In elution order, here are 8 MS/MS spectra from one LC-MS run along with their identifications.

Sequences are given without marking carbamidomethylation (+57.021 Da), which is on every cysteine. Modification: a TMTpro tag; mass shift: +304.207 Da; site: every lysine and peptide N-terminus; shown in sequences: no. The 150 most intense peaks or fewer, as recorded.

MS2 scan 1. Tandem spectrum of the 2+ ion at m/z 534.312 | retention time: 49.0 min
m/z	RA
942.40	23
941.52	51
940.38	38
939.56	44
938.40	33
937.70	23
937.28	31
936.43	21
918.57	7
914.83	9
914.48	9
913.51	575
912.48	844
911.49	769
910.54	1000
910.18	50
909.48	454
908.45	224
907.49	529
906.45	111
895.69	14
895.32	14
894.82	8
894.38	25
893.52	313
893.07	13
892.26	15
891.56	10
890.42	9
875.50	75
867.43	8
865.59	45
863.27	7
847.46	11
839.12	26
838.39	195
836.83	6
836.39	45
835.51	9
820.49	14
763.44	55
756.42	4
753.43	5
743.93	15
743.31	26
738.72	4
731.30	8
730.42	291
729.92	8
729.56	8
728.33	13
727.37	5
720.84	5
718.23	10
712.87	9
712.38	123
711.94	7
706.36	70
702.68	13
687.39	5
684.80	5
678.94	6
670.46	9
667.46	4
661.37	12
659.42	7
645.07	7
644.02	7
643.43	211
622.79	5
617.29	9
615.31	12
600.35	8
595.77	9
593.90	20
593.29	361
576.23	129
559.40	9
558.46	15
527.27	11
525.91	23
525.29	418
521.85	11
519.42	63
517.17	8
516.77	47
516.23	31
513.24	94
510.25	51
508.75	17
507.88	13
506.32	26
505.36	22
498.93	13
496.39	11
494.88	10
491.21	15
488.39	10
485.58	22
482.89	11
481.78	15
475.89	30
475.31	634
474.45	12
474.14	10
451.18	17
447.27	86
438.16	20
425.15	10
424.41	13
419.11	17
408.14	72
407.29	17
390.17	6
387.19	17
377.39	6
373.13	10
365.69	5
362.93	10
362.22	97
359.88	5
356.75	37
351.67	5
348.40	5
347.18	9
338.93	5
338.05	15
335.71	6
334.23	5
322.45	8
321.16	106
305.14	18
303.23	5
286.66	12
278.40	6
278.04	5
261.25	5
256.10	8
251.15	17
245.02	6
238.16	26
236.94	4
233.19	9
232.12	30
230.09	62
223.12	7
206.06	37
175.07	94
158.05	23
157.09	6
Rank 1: GIPASYR - 99%
Elemental formula: C42[13C]7H79N11[15N]2O13; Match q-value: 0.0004
Fragment annotation: 475.31 -> b2 | 525.29 -> precursor-H2O^2 | 593.29 -> y5 | 893.52 -> b6 | 730.42 -> b5 | 643.43 -> b4 | 576.23 -> y5-NH3 | 712.38 -> b5-H2O | 321.16 -> y2-NH3 | 362.22 -> b1 | 175.07 -> y1 | 447.27 -> a2 | 875.50 -> b6-H2O | 408.14 -> y3-NH3 | 706.36 -> y6 | 894.38 -> b6 isotope | 158.05 -> y1-NH3 | 731.30 -> b5 isotope

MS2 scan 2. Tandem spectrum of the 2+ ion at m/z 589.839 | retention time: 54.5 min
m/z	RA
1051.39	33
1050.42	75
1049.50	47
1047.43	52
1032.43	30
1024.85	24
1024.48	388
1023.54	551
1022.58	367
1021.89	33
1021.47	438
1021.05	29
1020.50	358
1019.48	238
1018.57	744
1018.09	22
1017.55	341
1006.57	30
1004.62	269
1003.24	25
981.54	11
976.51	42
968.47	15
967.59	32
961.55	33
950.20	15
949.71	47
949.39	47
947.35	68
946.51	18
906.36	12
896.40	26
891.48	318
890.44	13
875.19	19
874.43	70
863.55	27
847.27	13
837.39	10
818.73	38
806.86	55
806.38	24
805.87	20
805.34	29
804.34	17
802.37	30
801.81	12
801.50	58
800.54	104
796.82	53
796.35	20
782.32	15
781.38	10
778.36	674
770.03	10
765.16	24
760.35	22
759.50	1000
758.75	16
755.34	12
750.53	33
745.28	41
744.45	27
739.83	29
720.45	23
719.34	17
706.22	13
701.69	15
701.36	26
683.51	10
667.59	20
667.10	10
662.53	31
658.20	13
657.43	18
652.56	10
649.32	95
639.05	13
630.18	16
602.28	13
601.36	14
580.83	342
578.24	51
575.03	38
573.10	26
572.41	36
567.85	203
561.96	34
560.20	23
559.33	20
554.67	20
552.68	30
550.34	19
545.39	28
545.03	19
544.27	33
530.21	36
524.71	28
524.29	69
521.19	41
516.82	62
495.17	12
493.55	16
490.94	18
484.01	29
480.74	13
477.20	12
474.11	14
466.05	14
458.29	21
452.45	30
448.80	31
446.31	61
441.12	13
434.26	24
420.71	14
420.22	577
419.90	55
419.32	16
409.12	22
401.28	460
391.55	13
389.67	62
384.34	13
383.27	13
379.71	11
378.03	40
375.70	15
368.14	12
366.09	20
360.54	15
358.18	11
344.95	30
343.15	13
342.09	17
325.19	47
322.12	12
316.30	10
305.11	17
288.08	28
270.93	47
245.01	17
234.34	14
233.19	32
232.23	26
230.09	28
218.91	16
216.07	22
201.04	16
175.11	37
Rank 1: DTGAELLR - 99%
Elemental formula: C44[13C]7H88N12[15N]2O17; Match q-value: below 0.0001; Protein match: Siderophore biosynthesis non-ribosomal peptide synthetase modules (KY5_3423, A0A291Q9R1)
Fragment annotation: 759.50 -> y7 | 778.36 -> b5 | 420.22 -> b1 | 401.28 -> y3 | 580.83 -> precursor-H2O^2 | 891.48 -> b6 | 1004.62 -> b7 | 649.32 -> b4 | 578.24 -> b3 | 521.19 -> b2 | 175.11 -> y1 | 560.20 -> b3-H2O

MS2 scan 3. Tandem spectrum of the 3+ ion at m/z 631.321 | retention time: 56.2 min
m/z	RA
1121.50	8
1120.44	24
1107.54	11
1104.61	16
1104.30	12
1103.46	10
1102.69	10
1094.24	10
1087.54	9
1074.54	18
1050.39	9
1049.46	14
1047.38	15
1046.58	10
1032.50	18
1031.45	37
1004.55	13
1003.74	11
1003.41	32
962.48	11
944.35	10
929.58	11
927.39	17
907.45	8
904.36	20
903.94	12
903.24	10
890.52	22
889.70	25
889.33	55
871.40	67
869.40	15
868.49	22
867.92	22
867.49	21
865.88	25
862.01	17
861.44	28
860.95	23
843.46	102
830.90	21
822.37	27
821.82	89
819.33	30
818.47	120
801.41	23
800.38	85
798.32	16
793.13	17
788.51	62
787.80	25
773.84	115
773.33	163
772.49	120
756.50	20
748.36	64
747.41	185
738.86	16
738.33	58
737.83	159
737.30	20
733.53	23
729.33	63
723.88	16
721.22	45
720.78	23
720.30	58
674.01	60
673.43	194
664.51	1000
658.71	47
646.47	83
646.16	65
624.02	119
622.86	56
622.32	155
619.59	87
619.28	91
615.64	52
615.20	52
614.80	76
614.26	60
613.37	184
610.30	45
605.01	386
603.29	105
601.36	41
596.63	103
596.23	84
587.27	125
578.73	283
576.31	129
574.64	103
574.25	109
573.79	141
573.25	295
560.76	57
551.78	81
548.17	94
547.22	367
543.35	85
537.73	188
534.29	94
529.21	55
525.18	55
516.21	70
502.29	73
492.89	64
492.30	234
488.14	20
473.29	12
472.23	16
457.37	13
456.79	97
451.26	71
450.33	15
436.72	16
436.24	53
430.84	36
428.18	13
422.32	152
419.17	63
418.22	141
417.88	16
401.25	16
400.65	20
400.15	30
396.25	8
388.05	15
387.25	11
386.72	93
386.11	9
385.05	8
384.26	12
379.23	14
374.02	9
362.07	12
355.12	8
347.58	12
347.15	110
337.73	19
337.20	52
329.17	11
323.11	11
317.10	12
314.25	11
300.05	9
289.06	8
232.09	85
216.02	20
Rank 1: GDVPVACAATVEADGR - 99%
Elemental formula: C72[13C]7H131N21[15N]2O28S; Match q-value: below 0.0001; Protein match: Acetyltransferase, GNAT family (KY5_6454, A0A291QIQ7)
Fragment annotation: 664.51 -> b11-H2O^2 | 547.22 -> y5 | 573.25 -> b9^2 | 673.43 -> b4 | 537.73 -> b8^2 | 747.41 -> y7 | 773.33 -> b13^2 | 737.83 -> b12^2 | 418.22 -> y4 | 576.31 -> b3 | 818.47 -> y8 | 772.49 -> b5 | 624.02 -> b10^2 | 347.15 -> y3 | 843.46 -> b6 | 548.17 -> y5 isotope | 800.38 -> y8-H2O | 232.09 -> y2 | 646.47 -> y6 | 551.78 -> y11-H2O^2 | 748.36 -> y7 isotope | 560.76 -> y11^2 | 610.30 -> y12^2 | 819.33 -> y8 isotope | 1120.44 -> y11 | 830.90 -> b14^2 | 1121.50 -> y11 isotope

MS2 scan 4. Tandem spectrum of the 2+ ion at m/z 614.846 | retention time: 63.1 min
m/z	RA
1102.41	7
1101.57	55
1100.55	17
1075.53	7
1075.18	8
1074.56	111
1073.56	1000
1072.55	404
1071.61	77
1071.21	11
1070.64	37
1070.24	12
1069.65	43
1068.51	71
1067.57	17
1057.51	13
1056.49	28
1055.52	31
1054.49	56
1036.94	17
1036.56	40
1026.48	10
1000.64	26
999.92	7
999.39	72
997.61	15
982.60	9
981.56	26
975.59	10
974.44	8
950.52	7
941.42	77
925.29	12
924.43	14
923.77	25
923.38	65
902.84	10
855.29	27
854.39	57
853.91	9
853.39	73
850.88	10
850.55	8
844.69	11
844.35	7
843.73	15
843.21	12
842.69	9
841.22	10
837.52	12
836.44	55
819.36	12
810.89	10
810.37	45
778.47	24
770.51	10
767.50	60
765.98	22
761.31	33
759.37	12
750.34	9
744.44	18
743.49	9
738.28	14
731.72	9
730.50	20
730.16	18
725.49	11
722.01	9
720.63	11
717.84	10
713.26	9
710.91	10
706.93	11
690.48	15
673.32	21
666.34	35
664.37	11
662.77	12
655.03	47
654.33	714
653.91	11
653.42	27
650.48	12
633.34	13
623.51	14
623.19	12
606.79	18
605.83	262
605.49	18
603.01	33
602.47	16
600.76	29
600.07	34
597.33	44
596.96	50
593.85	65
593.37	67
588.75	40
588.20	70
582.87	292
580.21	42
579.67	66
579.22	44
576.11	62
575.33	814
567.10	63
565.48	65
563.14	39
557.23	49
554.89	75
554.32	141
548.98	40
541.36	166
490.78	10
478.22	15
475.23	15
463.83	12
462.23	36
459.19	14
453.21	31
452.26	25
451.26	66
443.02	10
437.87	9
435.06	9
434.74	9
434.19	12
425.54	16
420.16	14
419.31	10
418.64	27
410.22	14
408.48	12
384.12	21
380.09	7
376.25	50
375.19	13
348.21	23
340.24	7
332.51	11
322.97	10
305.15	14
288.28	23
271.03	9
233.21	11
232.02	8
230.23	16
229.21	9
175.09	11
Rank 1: AYDLSSLR - 99%
Elemental formula: C48[13C]7H90N12[15N]2O17; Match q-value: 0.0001; Protein match: Long-chain-fatty-acid--CoA ligase (KY5_0026c, A0A291QNQ9)
Fragment annotation: 575.33 -> y5 | 654.33 -> b3 | 605.83 -> precursor-H2O^2 | 941.42 -> b6 | 853.39 -> y7 | 923.38 -> b6-H2O | 767.50 -> b4 | 1054.49 -> b7 | 376.25 -> b1 | 557.23 -> y5-H2O | 1036.56 -> b7-H2O | 462.23 -> y4 | 1055.52 -> b7 isotope | 348.21 -> a1 | 673.32 -> y6-NH3

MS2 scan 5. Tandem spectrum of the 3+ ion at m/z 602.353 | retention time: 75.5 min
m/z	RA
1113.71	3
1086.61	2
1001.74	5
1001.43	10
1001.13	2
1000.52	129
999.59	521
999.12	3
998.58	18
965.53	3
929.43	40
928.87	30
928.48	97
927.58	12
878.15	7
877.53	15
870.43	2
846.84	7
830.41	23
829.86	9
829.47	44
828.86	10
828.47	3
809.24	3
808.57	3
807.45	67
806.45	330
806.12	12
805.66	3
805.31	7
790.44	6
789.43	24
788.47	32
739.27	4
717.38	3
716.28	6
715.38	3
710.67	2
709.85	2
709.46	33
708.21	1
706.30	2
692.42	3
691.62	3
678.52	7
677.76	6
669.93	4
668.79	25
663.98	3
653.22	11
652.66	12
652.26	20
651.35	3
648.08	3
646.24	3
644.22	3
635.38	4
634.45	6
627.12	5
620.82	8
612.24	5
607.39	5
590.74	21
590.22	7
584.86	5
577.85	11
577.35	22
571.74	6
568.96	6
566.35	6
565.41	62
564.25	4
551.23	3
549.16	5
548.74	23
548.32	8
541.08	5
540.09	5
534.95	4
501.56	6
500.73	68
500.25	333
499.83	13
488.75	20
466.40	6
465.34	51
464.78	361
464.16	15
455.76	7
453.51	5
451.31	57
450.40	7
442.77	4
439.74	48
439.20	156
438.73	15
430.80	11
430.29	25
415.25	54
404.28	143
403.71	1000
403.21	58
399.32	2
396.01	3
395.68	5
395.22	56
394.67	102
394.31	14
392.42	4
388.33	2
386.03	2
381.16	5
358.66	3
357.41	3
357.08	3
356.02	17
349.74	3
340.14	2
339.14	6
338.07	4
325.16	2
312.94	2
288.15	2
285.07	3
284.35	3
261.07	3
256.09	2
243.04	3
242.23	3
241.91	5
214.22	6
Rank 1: YTFIVAPGSNK - 99%
Elemental formula: C72[13C]14H135N15[15N]4O22; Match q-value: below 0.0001; Protein match: Large ribosomal subunit protein uL23 (rplW, A0A291QEF4)
Fragment annotation: 403.71 -> y5^2 | 999.59 -> b6 | 464.78 -> b5^2 | 500.25 -> b6^2 | 806.45 -> y5 | 439.20 -> y6^2 | 1000.52 -> b6 isotope | 394.67 -> y5-H2O^2 | 928.48 -> b5 | 807.45 -> y5 isotope | 565.41 -> y2 | 451.31 -> y1 | 415.25 -> b4^2 | 829.47 -> b4 | 709.46 -> y4 | 788.47 -> y5-H2O | 430.29 -> y6-H2O^2 | 548.74 -> b7^2 | 577.35 -> b8^2 | 652.26 -> y3 | 566.35 -> y2 isotope

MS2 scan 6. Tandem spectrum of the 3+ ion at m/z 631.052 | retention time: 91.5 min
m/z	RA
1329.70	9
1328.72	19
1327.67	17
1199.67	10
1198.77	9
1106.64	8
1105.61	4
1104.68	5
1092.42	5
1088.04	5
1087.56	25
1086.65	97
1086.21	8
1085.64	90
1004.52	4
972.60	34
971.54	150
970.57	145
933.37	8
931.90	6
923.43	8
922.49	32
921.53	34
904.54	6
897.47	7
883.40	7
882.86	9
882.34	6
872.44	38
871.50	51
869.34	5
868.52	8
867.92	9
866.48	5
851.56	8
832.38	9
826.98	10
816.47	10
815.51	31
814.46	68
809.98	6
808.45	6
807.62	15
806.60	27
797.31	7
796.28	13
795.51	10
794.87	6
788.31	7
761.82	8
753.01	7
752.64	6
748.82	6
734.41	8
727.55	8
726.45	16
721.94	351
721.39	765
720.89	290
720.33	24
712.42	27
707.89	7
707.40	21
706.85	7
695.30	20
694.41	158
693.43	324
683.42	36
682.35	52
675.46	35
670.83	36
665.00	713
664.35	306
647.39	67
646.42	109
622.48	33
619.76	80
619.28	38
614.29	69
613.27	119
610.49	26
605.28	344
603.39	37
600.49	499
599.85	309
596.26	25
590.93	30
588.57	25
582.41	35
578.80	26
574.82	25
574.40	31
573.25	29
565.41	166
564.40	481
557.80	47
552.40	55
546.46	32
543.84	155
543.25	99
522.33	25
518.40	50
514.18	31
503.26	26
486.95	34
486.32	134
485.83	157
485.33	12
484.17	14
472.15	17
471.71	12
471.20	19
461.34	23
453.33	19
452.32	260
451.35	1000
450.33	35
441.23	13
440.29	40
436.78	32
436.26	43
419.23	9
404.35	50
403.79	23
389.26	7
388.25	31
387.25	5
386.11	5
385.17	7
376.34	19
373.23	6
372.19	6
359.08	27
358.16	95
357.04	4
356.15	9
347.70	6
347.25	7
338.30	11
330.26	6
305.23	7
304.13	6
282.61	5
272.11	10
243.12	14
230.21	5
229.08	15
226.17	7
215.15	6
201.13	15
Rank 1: LDLPAGVDIEIK - 99%
Elemental formula: C74[13C]14H149N15[15N]4O25; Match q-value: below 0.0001; Protein match: 30S ribosomal protein S10 (rpsJ, A0ABY3WJH0)
Fragment annotation: 451.35 -> y1 | 721.39 -> b11^2 | 564.40 -> y2 | 693.43 -> y3 | 599.85 -> b9^2 | 664.35 -> b10^2 | 452.32 -> y1 isotope | 565.41 -> y2 isotope | 694.41 -> y3 isotope | 485.83 -> b7^2 | 970.57 -> b7 | 646.42 -> b3 | 543.25 -> b8^2 | 1085.64 -> b8 | 814.46 -> b5 | 871.50 -> b6 | 436.26 -> b6^2 | 675.46 -> y3-H2O | 921.53 -> y5 | 546.46 -> y2-H2O | 815.51 -> b5 isotope | 590.93 -> b9-H2O^2 | 806.60 -> y4 | 574.82 -> y8^2 | 403.79 -> y4^2 | 461.34 -> y5^2 | 807.62 -> y4 isotope

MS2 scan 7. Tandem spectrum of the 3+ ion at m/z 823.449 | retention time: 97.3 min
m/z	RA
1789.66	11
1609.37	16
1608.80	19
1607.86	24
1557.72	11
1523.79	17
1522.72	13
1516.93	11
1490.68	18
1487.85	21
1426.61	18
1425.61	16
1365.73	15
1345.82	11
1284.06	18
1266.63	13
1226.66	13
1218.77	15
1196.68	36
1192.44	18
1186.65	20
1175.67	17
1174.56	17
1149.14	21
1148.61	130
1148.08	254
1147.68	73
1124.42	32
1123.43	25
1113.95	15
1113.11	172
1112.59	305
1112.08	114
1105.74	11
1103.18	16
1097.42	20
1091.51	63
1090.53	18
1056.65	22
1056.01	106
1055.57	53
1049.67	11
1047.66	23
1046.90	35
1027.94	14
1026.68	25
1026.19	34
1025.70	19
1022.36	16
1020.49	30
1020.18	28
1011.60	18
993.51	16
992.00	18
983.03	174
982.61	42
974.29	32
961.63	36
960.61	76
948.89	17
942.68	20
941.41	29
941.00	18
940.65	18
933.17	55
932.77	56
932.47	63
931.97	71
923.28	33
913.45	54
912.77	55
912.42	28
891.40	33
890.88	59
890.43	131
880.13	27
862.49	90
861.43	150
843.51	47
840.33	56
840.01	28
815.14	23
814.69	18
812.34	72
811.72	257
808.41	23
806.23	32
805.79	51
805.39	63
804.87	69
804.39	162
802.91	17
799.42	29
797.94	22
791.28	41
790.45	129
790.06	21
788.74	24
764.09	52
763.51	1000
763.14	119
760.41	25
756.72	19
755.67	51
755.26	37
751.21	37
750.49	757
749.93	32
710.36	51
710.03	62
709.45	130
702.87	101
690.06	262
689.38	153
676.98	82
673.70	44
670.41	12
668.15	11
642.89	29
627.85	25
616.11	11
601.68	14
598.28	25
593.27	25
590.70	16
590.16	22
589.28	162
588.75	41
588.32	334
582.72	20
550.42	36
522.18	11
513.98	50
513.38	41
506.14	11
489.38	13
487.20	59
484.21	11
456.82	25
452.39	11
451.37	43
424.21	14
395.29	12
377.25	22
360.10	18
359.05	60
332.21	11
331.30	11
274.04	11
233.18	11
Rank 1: ALVPGGILCCYVATTTQLAR - 90%
Elemental formula: C102[13C]7H183N27[15N]2O31S2; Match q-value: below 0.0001
Fragment annotation: 588.32 -> y5 | 1112.59 -> b18^2 | 1148.08 -> b19^2 | 804.39 -> b12^2 | 689.38 -> y6 | 861.43 -> y8 | 890.43 -> b14^2 | 790.45 -> y7 | 1056.01 -> b17^2 | 862.49 -> y8 isotope | 960.61 -> y9 | 487.20 -> y4 | 843.51 -> y8-H2O | 791.28 -> y7 isotope | 961.63 -> y9 isotope | 799.42 -> b6 | 840.01 -> b13^2 | 1607.86 -> b12 | 1608.80 -> b12 isotope

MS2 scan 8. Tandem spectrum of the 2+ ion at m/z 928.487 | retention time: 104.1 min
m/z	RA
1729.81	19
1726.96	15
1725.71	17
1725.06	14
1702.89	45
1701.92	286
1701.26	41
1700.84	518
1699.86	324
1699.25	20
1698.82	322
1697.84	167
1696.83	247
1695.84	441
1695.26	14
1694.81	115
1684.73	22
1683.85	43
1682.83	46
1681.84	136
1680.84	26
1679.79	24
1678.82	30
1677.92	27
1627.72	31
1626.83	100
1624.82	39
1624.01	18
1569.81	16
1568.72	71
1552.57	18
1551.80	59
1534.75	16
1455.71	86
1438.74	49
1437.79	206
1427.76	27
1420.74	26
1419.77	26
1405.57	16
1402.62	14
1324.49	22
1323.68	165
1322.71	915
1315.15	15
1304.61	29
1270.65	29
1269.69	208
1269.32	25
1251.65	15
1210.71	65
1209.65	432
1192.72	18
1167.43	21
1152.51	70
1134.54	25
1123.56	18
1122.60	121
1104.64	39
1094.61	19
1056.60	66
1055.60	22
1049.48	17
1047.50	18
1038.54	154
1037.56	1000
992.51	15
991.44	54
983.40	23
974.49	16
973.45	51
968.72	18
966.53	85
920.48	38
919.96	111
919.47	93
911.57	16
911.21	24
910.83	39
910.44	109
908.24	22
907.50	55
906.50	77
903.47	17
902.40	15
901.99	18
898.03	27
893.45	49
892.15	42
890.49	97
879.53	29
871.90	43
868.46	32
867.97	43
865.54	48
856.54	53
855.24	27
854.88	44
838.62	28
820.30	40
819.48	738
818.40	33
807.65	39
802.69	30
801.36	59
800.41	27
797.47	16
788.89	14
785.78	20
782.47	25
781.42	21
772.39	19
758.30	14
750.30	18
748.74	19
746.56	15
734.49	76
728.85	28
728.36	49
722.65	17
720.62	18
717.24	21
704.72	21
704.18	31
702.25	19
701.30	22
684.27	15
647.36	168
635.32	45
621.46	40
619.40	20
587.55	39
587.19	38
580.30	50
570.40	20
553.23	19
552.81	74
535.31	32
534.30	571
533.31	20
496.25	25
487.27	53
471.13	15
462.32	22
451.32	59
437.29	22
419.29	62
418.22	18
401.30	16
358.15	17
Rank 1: NDIGDATMFWLLR - 99%
Elemental formula: C78[13C]7H131N19[15N]2O23S; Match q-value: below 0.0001; Protein match: phosphoserine phosphatase (KY5_1405c, A0A291Q4J3)
Fragment annotation: 1037.56 -> y8 | 1322.71 -> y11 | 819.48 -> b5 | 534.30 -> b2 | 1209.65 -> y10 | 1269.69 -> b9 | 1437.79 -> y12 | 647.36 -> b3 | 1323.68 -> y11 isotope | 1038.54 -> y8 isotope | 1681.84 -> b12 | 1122.60 -> b8 | 890.49 -> b6 | 919.47 -> precursor-H2O^2 | 1455.71 -> b10 | 966.53 -> y7 | 734.49 -> y5 | 1568.72 -> b11 | 1210.71 -> y10 isotope | 419.29 -> b1 | 801.36 -> b5-H2O | 1551.80 -> b11-NH3 | 991.44 -> b7 | 973.45 -> b7-H2O | 865.54 -> y6 | 1682.83 -> b12 isotope | 820.30 -> b5 isotope | 1104.64 -> b8-H2O | 587.55 -> y4 | 535.31 -> b2 isotope | 1270.65 -> b9 isotope | 1427.76 -> a10 | 1420.74 -> y12-NH3 | 1419.77 -> y12-H2O | 1134.54 -> y9-H2O | 1123.56 -> b8 isotope | 1569.81 -> b11 isotope | 992.51 -> b7 isotope

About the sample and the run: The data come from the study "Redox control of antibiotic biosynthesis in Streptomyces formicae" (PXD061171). The sample originates from Streptomyces formicae. The study examines how the formicamycin biosynthetic gene cluster in Streptomyces formicae is regulated by its pathway-specific regulators, including the redox-sensitive MarR-family repressor ForJ. Whole-cell proteomics compared wild type with a forJ deletion mutant grown on solid medium, using TMT16plex multiplexing with high-pH reversed-phase fractionation. Sample details: material: whole-cell biomass; medium: SFM agar; time: 5 days growth. The peptides result from digestion with trypsin. Fragment spectra were generated by CID and measured on Orbitrap Eclipse. Fragment tolerance: 0.5 m/z.